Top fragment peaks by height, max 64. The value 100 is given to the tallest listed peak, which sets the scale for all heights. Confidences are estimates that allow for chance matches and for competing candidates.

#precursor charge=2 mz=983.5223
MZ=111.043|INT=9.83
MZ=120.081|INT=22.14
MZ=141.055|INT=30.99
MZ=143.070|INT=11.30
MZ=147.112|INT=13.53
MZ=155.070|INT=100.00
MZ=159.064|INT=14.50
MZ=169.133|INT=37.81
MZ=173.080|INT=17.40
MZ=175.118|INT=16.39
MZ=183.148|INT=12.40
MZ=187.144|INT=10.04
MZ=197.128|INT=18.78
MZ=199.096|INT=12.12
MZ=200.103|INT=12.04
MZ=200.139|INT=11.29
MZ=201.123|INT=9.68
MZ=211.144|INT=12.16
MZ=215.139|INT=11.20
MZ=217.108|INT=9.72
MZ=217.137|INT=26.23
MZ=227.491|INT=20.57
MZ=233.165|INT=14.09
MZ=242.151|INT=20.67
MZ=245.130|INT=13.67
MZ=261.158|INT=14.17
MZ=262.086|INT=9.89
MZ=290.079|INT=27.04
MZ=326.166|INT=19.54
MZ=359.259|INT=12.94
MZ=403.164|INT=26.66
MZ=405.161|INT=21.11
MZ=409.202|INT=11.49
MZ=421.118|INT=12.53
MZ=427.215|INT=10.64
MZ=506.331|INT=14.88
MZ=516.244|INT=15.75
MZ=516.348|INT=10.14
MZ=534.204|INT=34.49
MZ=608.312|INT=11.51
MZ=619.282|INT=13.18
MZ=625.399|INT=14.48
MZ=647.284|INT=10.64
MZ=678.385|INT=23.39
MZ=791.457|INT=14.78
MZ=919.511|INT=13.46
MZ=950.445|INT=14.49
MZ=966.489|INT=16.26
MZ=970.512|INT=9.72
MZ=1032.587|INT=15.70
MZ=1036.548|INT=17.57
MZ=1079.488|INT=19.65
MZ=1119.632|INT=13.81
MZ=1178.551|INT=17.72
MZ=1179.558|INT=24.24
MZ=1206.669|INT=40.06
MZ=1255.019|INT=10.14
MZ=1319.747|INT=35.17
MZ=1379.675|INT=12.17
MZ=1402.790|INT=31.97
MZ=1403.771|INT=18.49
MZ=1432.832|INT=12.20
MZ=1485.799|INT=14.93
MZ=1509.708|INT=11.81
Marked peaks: 120.081 = Imm-F, 147.112 = y1, 217.137 = a2, 245.130 = b2, 359.259 = y3, 403.164 = internal C[Carbamidomethyl]EI, 405.161 = b3, 421.118 = internal MC[Carbamidomethyl]E, 506.331 = y4, 516.244 = internal C[Carbamidomethyl]EIL, 534.204 = b4, 647.284 = b5, 678.385 = y6, 791.457 = y7, 919.511 = y8, 1119.632 = y10, 1206.669 = y11, 1319.747 = y12, 1432.832 = y13
Match: IMC[Carbamidomethyl]EILSSLQIGDFLVK [high, 99%]
Formula: C88H148N20O26S2
Theoretical neutral mass: 1965.0315 Da
Bonds covered: 12 of 16
Order not shown by the fragments: I1-M2, S8-L9, G12-D13, L15-V16

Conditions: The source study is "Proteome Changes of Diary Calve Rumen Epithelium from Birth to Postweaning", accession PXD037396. The sample comes from Bos taurus. Sample details: strain: Holstein; material: rumen epithelium. Digestion: trypsin. Instrument: Q Exactive HF; fragmentation: HCD.